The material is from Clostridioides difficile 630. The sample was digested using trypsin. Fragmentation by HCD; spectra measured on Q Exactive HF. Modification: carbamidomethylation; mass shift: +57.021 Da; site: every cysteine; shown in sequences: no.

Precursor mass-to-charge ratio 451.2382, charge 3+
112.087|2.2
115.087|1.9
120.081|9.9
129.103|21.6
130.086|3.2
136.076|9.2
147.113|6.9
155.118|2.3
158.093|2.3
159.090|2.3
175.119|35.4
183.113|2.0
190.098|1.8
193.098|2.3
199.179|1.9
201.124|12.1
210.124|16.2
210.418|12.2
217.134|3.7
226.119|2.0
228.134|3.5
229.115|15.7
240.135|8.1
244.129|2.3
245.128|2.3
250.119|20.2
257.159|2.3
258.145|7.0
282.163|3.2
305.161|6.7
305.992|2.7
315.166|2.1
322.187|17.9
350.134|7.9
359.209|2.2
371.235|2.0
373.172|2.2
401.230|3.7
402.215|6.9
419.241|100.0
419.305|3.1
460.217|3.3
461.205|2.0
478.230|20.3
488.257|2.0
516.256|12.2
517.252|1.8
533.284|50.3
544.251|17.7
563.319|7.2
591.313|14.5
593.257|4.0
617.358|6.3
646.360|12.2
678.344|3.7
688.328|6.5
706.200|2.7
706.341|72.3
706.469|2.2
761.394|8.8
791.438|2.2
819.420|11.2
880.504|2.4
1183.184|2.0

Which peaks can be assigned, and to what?
175.119 y1 | 322.187 y2 | 419.241 y3 | 210.124 y3²⁺ | 533.284 y4 | 761.394 y6 | 258.145 b2 | 315.166 b3 | 478.230 b4 | 591.313 b5 | 706.341 b6 | 819.420 b7 | 158.093 y1-NH3 | 305.161 y2-NH3 | 401.230 y3-H2O | 402.215 y3-NH3 | 516.256 y4-NH3 | 240.135 b2-H2O | 460.217 b4-H2O | 461.205 b4-NH3 | 688.328 b6-H2O | 563.319 a5 | 678.344 a6 | 217.134 int. PF-CO | 228.134 int. IN | 245.128 int. PF | 350.134 int. EGY | 112.087 Imm-R-NH3 | 120.081 Imm-F | 136.076 Imm-Y

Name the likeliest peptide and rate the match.
KEGYIDINPFR - 99%

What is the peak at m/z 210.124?
m/z: 210.124 | Ion: y3²⁺ | Description: the last 3 residues (PFR), charge 2+